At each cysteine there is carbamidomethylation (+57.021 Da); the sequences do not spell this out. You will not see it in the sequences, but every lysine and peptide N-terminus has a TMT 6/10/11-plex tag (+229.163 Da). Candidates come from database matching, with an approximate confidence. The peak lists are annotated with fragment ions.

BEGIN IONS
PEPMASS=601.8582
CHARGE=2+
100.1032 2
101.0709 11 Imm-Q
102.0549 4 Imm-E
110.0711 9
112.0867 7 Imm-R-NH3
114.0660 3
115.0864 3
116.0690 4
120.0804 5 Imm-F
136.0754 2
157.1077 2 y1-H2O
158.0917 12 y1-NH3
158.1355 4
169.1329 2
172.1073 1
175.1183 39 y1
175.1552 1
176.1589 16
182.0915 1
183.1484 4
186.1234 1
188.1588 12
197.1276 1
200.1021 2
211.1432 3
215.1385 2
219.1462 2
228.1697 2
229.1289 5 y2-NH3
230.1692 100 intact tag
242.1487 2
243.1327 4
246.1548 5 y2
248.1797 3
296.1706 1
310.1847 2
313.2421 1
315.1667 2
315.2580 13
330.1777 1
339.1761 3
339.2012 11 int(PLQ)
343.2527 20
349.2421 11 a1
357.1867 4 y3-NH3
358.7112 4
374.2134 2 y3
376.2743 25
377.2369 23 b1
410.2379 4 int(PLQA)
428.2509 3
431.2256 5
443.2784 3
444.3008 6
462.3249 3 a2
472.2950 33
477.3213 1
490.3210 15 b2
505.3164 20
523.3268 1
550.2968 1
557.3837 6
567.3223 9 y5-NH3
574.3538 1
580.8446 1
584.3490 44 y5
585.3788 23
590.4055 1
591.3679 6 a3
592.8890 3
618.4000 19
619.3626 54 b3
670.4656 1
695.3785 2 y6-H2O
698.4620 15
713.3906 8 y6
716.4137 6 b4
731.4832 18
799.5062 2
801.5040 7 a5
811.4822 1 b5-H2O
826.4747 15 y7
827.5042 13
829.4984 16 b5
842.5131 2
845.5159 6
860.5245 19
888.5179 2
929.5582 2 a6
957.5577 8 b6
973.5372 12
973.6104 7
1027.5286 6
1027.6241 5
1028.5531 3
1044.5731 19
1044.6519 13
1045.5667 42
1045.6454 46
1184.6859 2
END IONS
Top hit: FLEPLQAR, 99%
Elemental formula: C53[13C]4H92N13[15N]O14
Monoisotopic mass: 1201.7022 Da
Explained intensity: 46%
Bond coverage: 7 of 7
Protein match: Uncharacterized protein (NEMVEDRAFT_v1g84158, A7RKA6)
Measured neutral mass: 1201.702 Da
Residues whose order the peaks leave open: none

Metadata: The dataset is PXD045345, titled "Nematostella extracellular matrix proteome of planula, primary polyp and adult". The analysed material came from Nematostella vectensis. Sample details: material: decellularized mesoglea (extracellular matrix). Proteins were digested with trypsin. The peptides were measured on Q Exactive.